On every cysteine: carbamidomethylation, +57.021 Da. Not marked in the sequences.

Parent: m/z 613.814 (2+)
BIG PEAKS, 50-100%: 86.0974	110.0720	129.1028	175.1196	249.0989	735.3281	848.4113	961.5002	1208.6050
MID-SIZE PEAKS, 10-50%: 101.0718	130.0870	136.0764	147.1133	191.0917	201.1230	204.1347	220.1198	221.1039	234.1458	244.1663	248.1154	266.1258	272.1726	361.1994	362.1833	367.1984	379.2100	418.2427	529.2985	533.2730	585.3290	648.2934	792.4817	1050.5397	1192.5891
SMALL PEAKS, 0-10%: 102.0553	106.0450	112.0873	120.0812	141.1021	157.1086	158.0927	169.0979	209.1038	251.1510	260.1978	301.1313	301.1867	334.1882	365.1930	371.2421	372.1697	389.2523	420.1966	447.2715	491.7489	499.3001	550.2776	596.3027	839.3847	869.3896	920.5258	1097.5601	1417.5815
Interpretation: QHLISDDGSVR
Estimated probability: 90%
Modifications: none
Matched intensity: 57%
Neutral mass: 1225.613 Da
Order not shown by the fragments: Q1-H2, G8-V10
Peak labels: y1 (175.1196), y4 (418.2427), y5 (533.2730), y6 (648.2934), y7 (735.3281), y8 (848.4113), y9 (961.5002), b2 (266.1258), b3 (379.2100), y1-H2O (157.1086), y1-NH3 (158.0927), b2-H2O (248.1154), b2-NH3 (249.0989), b3-H2O (361.1994), b3-NH3 (362.1833), a1 (101.0718), int(IS) (201.1230), int(HL) (251.1510), immonium L/I (86.0974), immonium H (110.0720), immonium R-NH3 (112.0873)

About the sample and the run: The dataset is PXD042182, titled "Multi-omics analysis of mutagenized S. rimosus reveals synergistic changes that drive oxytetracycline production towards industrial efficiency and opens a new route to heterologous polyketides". The biological source of the sample is Streptomyces rimosus subsp. rimosus. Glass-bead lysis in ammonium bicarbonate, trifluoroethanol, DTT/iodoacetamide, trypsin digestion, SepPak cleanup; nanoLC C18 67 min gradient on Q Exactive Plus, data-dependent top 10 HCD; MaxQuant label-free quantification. Sample details: material: cells. Proteins were cut into peptides with trypsin. The peak lists were processed by MaxQuant, which moves fragments of known charge to their 1+ m/z.